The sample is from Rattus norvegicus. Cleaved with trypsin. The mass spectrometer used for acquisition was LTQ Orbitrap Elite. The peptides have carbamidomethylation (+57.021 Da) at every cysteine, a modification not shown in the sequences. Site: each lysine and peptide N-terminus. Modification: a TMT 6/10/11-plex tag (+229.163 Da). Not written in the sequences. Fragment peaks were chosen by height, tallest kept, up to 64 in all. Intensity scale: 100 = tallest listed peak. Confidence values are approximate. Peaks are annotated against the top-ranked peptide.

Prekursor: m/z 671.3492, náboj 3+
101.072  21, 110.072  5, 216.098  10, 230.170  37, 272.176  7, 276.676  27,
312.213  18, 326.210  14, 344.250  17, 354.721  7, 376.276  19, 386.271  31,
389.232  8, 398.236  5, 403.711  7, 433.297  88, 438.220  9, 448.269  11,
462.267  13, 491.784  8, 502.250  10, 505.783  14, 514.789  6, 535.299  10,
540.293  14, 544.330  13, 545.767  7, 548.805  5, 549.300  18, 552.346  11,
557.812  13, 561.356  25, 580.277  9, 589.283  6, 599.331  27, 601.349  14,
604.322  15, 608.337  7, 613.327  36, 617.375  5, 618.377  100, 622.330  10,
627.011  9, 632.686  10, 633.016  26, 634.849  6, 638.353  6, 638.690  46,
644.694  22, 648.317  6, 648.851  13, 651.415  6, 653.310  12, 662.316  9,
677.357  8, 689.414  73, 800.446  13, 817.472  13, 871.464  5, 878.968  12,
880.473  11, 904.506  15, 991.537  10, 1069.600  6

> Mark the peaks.
376.276  y1 +K
433.297  y2 +G
561.356  y3 +Q
618.377  y4 +G
689.414  y5 +A
817.472  y6 +Q
904.506  y7 +S
991.537  y8 +S
386.271  b1 +R
403.711  b5^2+
662.316  b10^2+
544.330  y3-NH3
601.349  y4-NH3
800.446  y6-NH3
552.346  b3-H3PO4
276.676  b3-H3PO4^2+
651.415  b4-H3PO4
326.210  b4-H3PO4^2+
354.721  b5-H3PO4^2+
398.236  b6-H3PO4^2+
438.220  b6-H2O^2+
462.267  b7-H3PO4^2+
502.250  b7-H2O^2+
505.783  b8-H3PO4^2+
545.767  b8-H2O^2+
549.300  b9-H3PO4^2+
589.283  b9-H2O^2+
613.327  b10-H3PO4^2+
653.310  b10-H2O^2+
648.851  b11-H3PO4^2+
677.357  b12-H3PO4^2+
622.330  a3
638.690  p-H3PO4^3+
216.098  int SQ
101.072  immonium Q
230.170  cleaved tag

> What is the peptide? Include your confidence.
RPS[+79.9663]VGSQSSQAGQGK 99%

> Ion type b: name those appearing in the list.
b1, b5 and b10.

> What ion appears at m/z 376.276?
Ion: y1. m/z: 376.276. Corresponds to the last residue (K), charge 1+.

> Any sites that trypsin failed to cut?
None.

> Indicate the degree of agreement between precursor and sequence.
The computed m/z is 671.3491; the error is therefore +0.2 ppm.